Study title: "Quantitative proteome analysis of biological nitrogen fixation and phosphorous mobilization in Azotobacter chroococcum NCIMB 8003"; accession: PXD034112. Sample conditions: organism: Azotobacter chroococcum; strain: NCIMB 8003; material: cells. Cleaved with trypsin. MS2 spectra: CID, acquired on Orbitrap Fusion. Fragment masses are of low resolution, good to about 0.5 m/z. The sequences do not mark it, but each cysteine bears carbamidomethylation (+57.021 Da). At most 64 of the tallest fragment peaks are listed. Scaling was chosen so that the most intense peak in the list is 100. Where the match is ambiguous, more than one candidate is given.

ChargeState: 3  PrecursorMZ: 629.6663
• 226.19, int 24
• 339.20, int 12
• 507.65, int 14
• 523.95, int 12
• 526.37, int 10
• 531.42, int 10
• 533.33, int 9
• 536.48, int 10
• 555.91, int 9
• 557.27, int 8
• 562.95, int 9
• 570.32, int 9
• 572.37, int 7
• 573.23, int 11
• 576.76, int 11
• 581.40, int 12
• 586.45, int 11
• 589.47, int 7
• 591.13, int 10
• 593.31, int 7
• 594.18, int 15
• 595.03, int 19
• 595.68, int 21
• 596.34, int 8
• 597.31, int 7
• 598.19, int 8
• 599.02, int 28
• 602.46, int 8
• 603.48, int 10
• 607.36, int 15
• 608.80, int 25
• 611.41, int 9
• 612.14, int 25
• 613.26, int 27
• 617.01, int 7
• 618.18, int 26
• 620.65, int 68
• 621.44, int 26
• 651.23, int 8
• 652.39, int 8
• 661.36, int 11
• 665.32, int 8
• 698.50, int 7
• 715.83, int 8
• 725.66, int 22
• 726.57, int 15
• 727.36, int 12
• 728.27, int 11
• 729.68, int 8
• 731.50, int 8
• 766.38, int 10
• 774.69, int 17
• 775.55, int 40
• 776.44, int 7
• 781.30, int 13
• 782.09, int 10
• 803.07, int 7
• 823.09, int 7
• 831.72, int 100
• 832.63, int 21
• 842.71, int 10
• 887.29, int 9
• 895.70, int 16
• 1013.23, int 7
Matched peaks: 595.68 y10++, 725.66 y12++ +FL, 831.72 y14++ +IV, 895.70 y15++ +Q, 226.19 b2 +PQ, 339.20 b3 +I, 698.50 b6 +VFL, 531.42 b9++ +PHE, 729.68 b12++ +VHC, 842.71 b14++ +PE, 573.23 y5-NH3
Match: PQIVFLPHEVHCPEGK - 99%
Modified residues: only the fixed ones; Formula: C86H131N23O23S; Calculated monoisotopic mass: 1885.9509 Da; Mass error: +13.9 ppm; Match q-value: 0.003; Observed mass: 1885.977 Da; Residues the ladder does not order: F5-L6, P7-E9, V10-C12, P13-E14, G15-K16